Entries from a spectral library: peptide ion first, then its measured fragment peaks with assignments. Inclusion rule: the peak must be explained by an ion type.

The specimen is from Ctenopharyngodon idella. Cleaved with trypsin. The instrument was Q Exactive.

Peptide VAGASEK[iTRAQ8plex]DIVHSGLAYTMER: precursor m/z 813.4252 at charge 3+
110.071;100% (imm(H))
129.066;7% (internal AG)
136.076;6% (imm(Y))
143.118;25% (a2)
158.092;3% (y1-NH3)
171.113;26% (b2)
175.119;34% (y1)
209.138;3% (internal VH-CO)
216.097;3% (internal GAS)
225.098;9% (internal HS)
228.133;24% (b3)
237.133;7% (internal VH)
287.134;6% (y2-NH3)
305.209;6% (cleaved tag)
435.201;3% (y3)
531.788;9% (b8++)
536.246;6% (y4)
548.328;3% (internal K[iTRAQ8plex]D)
573.768;9% (y10-H2O++)
582.775;17% (y10++)
588.330;5% (b9++)
677.370;3% (internal EK[iTRAQ8plex]D)
699.310;12% (y5)
706.397;4% (b11++)
706.895;6% (b11++ M+1)
764.405;12% (internal SEK[iTRAQ8plex]D)
770.345;18% (y6)
778.413;3% (b13++)
940.455;34% (y8)
1010.457;6% (y9-NH3)
1027.486;69% (y9)
1062.568;23% (b8)
1164.543;43% (y10)
1175.652;12% (b9)
1263.609;17% (y11)
1274.722;10% (b10)
1376.689;6% (y12)
Reliability: very strong, 99%

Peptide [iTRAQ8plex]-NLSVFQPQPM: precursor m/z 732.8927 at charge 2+
101.071;5% (imm(Q))
104.053;4% (imm(M))
150.058;11% (y1)
247.111;100% (y2)
305.210;9% (cleaved tag)
419.253;25% (b1)
504.337;5% (a2)
532.333;17% (b2)
591.375;4% (a3)
601.353;19% (b3-H2O)
619.365;30% (b3)
690.444;4% (a4)
700.421;16% (b4-H2O)
718.435;38% (b4)
865.506;16% (b5)
993.564;29% (b6)
Reliability: very strong, 99%

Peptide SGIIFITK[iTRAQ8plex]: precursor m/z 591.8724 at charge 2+
145.061;16% (b2)
230.149;16% (a3)
240.136;6% (b3-H2O)
258.144;100% (b3)
305.209;21% (cleaved tag)
343.233;6% (a4)
371.228;24% (b4)
451.313;64% (y1)
518.294;7% (b5)
552.359;85% (y2)
665.446;40% (y3)
812.518;34% (y4)
Reliability: very strong, 99%

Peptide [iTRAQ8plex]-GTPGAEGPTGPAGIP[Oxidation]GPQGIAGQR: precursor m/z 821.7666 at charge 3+
101.071;2% (imm(Q))
127.086;8% (internal PG-CO)
141.102;5% (internal PA-CO)
155.081;9% (internal PG)
169.097;7% (internal PA)
171.076;5% (internal P[Oxidation]G)
171.112;3% (internal GI)
175.118;7% (y1)
198.123;4% (internal PQ-CO)
226.118;26% (internal PQ)
238.118;12% (internal TPG-H2O)
256.128;2% (internal TPG)
283.138;7% (internal GPQ)
360.198;7% (y3)
362.228;5% (b1)
413.729;12% (y8++)
431.234;13% (y4)
435.280;4% (a2)
445.268;6% (b2-H2O)
453.203;2% (internal P[Oxidation]GPQG)
463.279;29% (b2)
481.238;4% (internal PTGPAG)
498.764;23% (y10++)
566.292;5% (internal P[Oxidation]GPQGI)
601.338;13% (y6)
617.346;6% (b4)
660.391;4% (a5)
688.389;15% (b5)
729.393;4% (y7)
817.429;24% (b6)
826.440;4% (y8)
856.442;4% (b7-H2O)
874.450;21% (b7)
883.483;6% (y9)
979.500;9% (y10-NH3)
996.519;100% (y10)
1054.526;3% (b9-H2O)
1072.549;4% (b9)
1109.591;3% (y11)
1111.554;4% (b10-H2O)
1129.573;14% (b10)
1166.627;6% (y12)
1334.699;4% (y14)
1354.683;6% (b13)
1467.748;3% (b14)
Reliability: strong, 90%